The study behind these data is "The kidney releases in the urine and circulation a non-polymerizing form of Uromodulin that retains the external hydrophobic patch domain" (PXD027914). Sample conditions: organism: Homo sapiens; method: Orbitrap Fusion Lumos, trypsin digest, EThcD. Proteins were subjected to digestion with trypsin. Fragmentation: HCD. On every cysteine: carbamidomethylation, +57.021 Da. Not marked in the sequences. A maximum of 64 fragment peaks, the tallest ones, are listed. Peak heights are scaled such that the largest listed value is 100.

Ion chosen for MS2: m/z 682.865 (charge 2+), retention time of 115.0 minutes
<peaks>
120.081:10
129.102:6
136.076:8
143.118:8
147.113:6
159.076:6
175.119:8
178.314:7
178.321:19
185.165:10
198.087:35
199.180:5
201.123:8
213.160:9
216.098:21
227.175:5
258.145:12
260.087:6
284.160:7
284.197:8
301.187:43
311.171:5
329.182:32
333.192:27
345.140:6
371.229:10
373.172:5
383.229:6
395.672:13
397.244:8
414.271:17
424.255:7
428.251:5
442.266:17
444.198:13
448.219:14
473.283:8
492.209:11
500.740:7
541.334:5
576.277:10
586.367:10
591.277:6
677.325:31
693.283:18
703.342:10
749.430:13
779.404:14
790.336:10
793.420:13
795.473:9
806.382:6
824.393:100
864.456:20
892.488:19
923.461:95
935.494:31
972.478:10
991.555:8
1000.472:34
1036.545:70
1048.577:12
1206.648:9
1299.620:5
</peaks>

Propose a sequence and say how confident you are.
ASGLLVFTQDWK [0.99]

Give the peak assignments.
imm F (120.081); y1-H2O (129.102); y1 (147.113); b2 (159.076); int(LV-CO) (185.165); b3-H2O (198.087); int(LL-CO) (199.180); int(LV) (213.160); b3 (216.098); int(LL) (227.175); int(SGL) (258.145); int(GLL) (284.197); a4 (301.187); b4-H2O (311.171); b4 (329.182); y2 (333.192); int(TQD) (345.140); int(SGLL) (371.229); a5 (414.271); b5-H2O (424.255); b5 (442.266); y3 (448.219); int(FTQD) (492.209); b6 (541.334); y4 (576.277); y5 (677.325); y6-H2O (806.382); y6 (824.393); y7 (923.461); y8 (1036.545); y10 (1206.648)
Another precursor seems to contribute: YRDEEPPLIADYIQAVR [z=3] - y1 (175.119); y4 (473.283); y5 (586.367); b5 (693.283); y6 (749.430); b6 (790.336); y7 (864.456); y8 (935.494); b8 (1000.472); y9 (1048.577); b11 (1299.620)